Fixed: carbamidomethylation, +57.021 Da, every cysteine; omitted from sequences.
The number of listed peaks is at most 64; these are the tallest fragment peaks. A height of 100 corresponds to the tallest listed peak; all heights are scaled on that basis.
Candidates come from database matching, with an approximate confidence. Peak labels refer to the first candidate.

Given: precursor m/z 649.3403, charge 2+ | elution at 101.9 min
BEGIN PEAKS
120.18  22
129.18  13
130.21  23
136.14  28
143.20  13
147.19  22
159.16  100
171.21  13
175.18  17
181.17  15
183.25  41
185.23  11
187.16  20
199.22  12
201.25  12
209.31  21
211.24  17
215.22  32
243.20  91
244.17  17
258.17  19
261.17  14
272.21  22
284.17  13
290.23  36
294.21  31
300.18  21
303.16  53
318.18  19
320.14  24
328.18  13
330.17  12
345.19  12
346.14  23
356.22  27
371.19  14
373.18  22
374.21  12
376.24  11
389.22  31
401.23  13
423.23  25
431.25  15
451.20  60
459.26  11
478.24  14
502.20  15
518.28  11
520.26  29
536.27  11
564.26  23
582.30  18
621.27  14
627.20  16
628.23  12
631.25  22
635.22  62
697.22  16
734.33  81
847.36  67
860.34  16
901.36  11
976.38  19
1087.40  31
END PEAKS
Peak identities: y1-18 at 129.18 | y1 at 147.19 | Imm-W at 159.16 | b2-18 at 215.22 | y2-18 at 243.20 | y2 at 261.17 | y3-18 at 300.18 | y3 at 318.18 | b3-18 at 401.23 | y4 at 431.25 | b4-18 at 502.20 | b4 at 520.26
Interpretation: MTWTHLPLGNK, 40% or PIADALNAELDR, 10%
Observed mass: 1296.666 Da

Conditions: The sample was obtained from Salmonella phage SPN3US. Sample conditions: material: cells; medium: M9CA medium with glucose. Digestion was done with trypsin. For these measurements the instrument was Orbitrap Fusion Lumos. MS2 resolution: low (0.5 m/z tolerance).